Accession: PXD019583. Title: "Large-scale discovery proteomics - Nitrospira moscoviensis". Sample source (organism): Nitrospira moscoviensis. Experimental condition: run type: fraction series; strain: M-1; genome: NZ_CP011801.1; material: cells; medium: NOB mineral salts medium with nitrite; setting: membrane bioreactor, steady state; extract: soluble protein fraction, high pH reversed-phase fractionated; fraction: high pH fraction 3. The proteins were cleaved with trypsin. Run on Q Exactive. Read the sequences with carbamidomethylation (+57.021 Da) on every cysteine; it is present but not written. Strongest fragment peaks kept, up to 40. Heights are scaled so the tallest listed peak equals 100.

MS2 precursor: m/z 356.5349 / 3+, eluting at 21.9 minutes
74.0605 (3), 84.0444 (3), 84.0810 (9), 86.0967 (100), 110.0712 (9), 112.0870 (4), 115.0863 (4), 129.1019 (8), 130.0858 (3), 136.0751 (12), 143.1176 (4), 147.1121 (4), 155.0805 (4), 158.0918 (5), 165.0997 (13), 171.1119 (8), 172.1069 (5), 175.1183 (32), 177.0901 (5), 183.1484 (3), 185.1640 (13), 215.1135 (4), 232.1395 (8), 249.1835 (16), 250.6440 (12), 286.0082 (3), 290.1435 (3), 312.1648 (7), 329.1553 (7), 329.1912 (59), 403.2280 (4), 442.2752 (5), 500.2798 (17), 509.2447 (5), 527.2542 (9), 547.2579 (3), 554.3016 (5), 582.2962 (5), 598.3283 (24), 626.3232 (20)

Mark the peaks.
Imm-T 74.0605
Imm-L/I 86.0967
Imm-R-NH3 112.0870
PG internal 155.0805
y1-NH3 158.0918
y3²⁺ 165.0997
y1 175.1183
y2-NH3 215.1135
y2 232.1395
y3-NH3 312.1648
b3 329.1553
y3 329.1912
y4 442.2752
b5-H2O 509.2447
b5 527.2542
a6 598.3283
b6 626.3232

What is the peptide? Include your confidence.
  DGRPTVIPGR, probability 0.99

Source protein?
Chaperone protein DnaK (dnaK, A0A0K2GIK4), residues 21 to 30.